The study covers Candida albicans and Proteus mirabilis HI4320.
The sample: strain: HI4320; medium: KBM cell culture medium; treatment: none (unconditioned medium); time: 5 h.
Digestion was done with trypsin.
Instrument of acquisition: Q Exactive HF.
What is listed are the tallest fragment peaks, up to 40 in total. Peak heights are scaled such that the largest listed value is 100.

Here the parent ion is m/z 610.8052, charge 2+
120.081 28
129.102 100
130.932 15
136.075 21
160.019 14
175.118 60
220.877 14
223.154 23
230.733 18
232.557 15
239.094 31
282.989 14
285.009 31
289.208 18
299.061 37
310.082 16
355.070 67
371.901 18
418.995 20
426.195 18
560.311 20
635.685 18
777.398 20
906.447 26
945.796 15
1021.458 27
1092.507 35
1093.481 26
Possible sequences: {"KADEQQAQFR": "99%"}
Mods: none
Chemical formula: C51H81N17O18
Error: +1.1 ppm
Matched intensity: 28%
Backbone bonds with an ion: 5 of 9
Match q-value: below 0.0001
Taxon: Proteus mirabilis
Observed mass: 1219.596 Da
Peaks accounted for: 120.08 -> imm. F, 175.12 -> y1, 426.20 -> b4-H2O, 777.40 -> y6, 906.45 -> y7, 1021.46 -> y8, 1092.51 -> y9